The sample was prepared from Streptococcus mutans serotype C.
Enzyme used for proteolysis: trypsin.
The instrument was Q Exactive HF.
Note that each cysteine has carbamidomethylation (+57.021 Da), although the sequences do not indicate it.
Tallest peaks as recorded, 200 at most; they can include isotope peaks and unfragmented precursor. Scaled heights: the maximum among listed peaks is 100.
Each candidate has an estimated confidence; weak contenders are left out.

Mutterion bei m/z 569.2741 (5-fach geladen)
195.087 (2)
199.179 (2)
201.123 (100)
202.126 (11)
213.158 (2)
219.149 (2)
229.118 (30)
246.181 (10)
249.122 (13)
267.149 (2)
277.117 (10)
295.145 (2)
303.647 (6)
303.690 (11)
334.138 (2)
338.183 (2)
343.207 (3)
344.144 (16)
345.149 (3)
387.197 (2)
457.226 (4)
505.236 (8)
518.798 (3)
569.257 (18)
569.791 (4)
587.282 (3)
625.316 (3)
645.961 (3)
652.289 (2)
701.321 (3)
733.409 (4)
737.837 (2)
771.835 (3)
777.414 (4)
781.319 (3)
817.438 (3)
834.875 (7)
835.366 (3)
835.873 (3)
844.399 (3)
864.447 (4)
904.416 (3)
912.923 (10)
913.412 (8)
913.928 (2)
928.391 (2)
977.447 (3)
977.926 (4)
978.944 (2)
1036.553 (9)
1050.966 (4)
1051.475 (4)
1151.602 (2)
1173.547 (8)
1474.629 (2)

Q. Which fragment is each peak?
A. 246.18 = y2+; 733.41 = y6+; 864.45 = y7+; 1173.55 = y10+; 587.28 = y10++; 737.84 = y12++; 834.88 = y14++; 912.92 = y16++; 977.45 = y17++; 1050.97 = y18++; 229.12 = b2+; 344.14 = b3+; 457.23 = b4+; 904.42 = y16-NH3++; 625.32 = b6-H2O+; 201.12 = a2+; 195.09 = int GH; 213.16 = int LV; 249.12 = int FE-CO; 277.12 = int FE; 334.14 = int FEG; 202.13 = a2+ 13C; 345.15 = b3+ 13C; 1051.48 = y18++ 13C

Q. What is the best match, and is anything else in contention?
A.
  DIDLVSVFEGVGHWN[+0.9840]HGDMTKEEVK, 95%

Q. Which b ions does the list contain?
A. b2, b3 and b4.